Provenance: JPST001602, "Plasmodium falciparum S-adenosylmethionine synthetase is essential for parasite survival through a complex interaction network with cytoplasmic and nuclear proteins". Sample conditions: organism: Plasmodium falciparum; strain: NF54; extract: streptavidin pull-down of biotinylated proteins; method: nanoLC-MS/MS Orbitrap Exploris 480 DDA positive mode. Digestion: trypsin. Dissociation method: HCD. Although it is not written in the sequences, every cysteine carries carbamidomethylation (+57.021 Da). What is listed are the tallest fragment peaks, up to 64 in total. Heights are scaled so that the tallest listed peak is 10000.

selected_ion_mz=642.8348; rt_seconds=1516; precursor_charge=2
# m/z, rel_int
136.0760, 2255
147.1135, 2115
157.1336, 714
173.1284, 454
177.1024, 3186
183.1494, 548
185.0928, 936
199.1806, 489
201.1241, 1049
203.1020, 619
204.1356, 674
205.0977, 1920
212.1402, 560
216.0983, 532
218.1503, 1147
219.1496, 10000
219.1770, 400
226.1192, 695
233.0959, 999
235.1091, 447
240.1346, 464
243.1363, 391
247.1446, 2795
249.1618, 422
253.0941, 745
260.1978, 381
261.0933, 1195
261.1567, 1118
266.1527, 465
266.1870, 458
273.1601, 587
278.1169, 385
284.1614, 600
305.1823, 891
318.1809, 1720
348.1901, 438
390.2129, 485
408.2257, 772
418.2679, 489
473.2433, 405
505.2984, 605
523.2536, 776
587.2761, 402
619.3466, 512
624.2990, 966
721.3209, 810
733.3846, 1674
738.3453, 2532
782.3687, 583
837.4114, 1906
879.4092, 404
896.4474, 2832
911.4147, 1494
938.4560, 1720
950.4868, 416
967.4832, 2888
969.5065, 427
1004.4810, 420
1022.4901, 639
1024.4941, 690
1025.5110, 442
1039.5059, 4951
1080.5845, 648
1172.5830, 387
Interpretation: GFIAYNNSSIAK (prob. 99%)
Theoretical neutral mass: 1283.6510 Da; Precursor error: +3.1 ppm; Backbone bonds with an ion: 9 of 11; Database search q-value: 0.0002; Measured neutral mass: 1283.655 Da; Order not shown by the fragments: G1-F2, S9-I10
Peak labels:
136.08  Y immonium
147.11  y1+
177.10  a2+
201.12  y2-NH3+
205.10  b2+
218.15  y2+
318.18  b3+
418.27  y4+
505.30  y5+
619.35  y6+
733.38  y7+
879.41  y8-NH3+
896.45  y8+
967.48  y9+
1080.58  y10+
Likely also present: FVTTVNTDFNK, 2+, precursor 643.32. Ions: b2+ 247.14, y2+ 261.16, b3+ 348.19, y3+ 408.23, y4+ 523.25, y5+ 624.30, y6+ 738.35, y7+ 837.41, y8+ 938.46, y9+ 1039.51